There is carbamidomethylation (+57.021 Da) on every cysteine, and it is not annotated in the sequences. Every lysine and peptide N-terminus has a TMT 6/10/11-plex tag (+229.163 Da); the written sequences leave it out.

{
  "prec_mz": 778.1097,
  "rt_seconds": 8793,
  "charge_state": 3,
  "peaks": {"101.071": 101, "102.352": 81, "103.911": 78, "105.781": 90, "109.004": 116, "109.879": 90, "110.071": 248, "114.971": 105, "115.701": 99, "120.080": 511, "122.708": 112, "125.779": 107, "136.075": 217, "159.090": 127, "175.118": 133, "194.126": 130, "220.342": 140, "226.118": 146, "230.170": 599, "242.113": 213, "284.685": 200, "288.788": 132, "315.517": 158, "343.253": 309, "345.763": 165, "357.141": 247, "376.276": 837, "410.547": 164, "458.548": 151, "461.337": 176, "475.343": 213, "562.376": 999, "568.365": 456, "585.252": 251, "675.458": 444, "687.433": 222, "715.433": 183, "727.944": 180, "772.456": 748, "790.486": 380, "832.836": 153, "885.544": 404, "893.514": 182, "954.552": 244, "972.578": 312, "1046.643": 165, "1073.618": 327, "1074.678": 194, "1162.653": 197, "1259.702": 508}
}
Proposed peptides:
1. LPQFGISTPGSDLDISVK	99%
Mods: only the fixed ones | Molecular formula: C100[13C]8H176N22[15N]2O32 | Calculated monoisotopic mass: 2331.3092 Da | Explained intensity: 68% | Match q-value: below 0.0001 | Protein match: AHNAK nucleoprotein (AHNAK, A0ABI8ARF9) | Species: Felis catus | Neutral mass: 2331.307 Da | Order not fixed by the main ion series: P2-Q3, G10-L13
Labelled peaks: 376.276: y1, 475.343: y2, 562.376: y3, 675.458: y4, 790.486: y5, 1162.653: y9, 1259.702: y10, 343.253: b1, 568.365: b3, 715.433: b4, 772.456: b5, 885.544: b6, 972.578: b7, 1073.618: b8, 954.552: b7-H2O, 226.118: internal-PQ, 242.113: internal-PGS, 357.141: internal-PGSD, 585.252: internal-PGSDLD, 101.071: immonium Q, 120.080: immonium F, 230.170: tag ion

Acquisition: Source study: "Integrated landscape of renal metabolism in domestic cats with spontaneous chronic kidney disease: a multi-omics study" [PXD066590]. The origin of the sample is Felis catus. The digest was prepared with trypsin. The mass spectrometer was Orbitrap Fusion Lumos.